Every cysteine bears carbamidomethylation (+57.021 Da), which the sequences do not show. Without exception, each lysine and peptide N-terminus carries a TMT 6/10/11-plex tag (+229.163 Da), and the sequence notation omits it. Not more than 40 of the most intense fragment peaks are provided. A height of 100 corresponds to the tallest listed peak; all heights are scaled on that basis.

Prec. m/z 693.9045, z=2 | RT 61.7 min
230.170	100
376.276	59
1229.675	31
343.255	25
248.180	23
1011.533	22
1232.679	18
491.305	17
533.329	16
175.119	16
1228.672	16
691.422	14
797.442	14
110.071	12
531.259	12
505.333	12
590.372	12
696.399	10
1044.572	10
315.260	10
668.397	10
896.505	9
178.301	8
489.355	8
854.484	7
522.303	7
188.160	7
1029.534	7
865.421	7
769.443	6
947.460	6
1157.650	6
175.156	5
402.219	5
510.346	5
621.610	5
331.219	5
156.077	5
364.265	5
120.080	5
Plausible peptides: {"LW[Trp->Kynurenin]YTVDK": 0.90}
Theoretical neutral mass: 1385.7960 Da
Bonds covered: 6 of 6
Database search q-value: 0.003
Protein: NADH-cytochrome b5 reductase 3 (Cyb5r3, Q9DCN2)
Order taken from the database: none
What each peak is: whole tag (230.17) | a1+ (315.26) | b1+ (343.26) | y1+ (376.28) | y2+ (491.31) | a2+ (505.33) | b2+ (533.33) | y3+ (590.37) | a3+ (668.40) | y4+ (691.42) | b3+ (696.40) | a4+ (769.44) | b4+ (797.44) | y5+ (854.48) | b5+ (896.51) | b6+ (1011.53)

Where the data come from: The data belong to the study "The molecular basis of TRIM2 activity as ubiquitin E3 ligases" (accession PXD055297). The study covers Homo sapiens and Mus musculus. Sample conditions: method: TMT isobaric labelling, high pH reversed-phase fractionation, nanoLC-MS/MS DDA; fraction: fraction 7. The sample was digested using trypsin. For these spectra the fragmentation method was HCD.